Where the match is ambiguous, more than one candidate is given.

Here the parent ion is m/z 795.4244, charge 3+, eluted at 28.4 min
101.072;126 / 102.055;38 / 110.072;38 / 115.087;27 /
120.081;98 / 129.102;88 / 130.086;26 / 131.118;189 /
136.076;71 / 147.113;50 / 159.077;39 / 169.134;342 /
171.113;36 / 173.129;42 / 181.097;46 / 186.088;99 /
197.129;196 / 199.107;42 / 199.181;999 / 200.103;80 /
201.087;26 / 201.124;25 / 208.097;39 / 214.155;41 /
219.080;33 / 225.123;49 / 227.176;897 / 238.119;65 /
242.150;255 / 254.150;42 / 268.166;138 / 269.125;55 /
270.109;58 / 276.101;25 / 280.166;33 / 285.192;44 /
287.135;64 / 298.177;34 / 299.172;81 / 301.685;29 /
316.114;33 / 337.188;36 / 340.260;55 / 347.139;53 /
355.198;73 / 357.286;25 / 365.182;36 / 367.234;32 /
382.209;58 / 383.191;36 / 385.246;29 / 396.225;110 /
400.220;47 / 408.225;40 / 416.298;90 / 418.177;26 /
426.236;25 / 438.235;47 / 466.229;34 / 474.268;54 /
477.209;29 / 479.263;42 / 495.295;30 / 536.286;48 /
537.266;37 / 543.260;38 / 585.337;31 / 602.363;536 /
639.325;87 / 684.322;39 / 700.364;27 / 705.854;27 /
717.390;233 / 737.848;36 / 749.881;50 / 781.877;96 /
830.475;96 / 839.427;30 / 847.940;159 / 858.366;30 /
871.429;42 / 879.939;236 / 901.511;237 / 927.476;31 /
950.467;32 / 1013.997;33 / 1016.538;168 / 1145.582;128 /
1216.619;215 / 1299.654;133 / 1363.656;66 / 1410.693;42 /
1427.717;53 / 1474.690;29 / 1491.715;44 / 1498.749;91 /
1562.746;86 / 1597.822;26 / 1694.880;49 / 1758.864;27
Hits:
- ILLQGTPVAQM(ox)AEDAIDGERLK 0.99
Mods: oxidation on M11 | Elemental formula: C102H174N28O35S | Monoisotopic mass: 2383.2417 Da | Mass error: +4.0 ppm | Intensity explained: 81% | Bonds covered: 15 of 21 | Protein match: Complement C3 (C3, A0A9L0RG95) | Measured neutral mass: 2383.251 Da
Peaks accounted for: a2 at 199.181; b2 at 227.176; y5 at 602.363; internal-PV-CO at 169.134; internal-LQ at 242.150; y8 at 901.511; y16(2+) at 879.939; y6 at 717.390; y11 at 1216.619; internal-PV at 197.129; y9 at 1016.538; y16-CH4SO(2+) at 847.940; internal-PVA at 268.166; y12-CH4SO at 1299.654; y10 at 1145.582; immonium Q at 101.072; internal-PVAQ at 396.225; internal-QG at 186.088; y14(2+) at 781.877; y7 at 830.475; y14-CH4SO at 1498.749; y3 at 416.298; y1-H2O at 129.102; y14 at 1562.746; internal-LQG at 299.172; internal-AQ at 200.103; internal-GTPV at 355.198; y12 at 1363.656; internal-QGT at 287.135; internal-QGT-H2O at 269.125; b3 at 340.260; y13-CH4SO at 1427.717; internal-AQM(ox) at 347.139; y1 at 147.113; y14-CH4SO(2+) at 749.881; y16-CH4SO at 1694.880; internal-LQGT at 400.220; internal-TP-H2O at 181.097; y13 at 1491.715; internal-TP at 199.107; y16-NH3(2+) at 871.429; internal-LQ-CO at 214.155; internal-GT at 159.077; internal-PVAQM(ox) at 543.260; immonium E at 102.055; y13-NH3(2+) at 737.848; internal-VA at 171.113; internal-TPV at 298.177; internal-M(ox)A at 219.080; internal-AED at 316.114; internal-TPV-H2O at 280.166; y19-H2O(2+) at 1013.997; y18-NH3(2+) at 950.467; y5-NH3 at 585.337; y13-NH3 at 1474.690; y5(2+) at 301.685; y6-NH3 at 700.364; y16 at 1758.864; internal-AQM(ox)A at 418.177; y15-CH4SO at 1597.822; y1-NH3 at 130.086; internal-AE at 201.087; internal-QM(ox) at 276.101

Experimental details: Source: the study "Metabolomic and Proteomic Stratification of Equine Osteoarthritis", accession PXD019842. This sample is of Equus caballus origin. Sample details: material: synovial fluid; extract: ProteoMiner depleted. Enzymatic digestion was performed using trypsin. Which instrument? Q Exactive.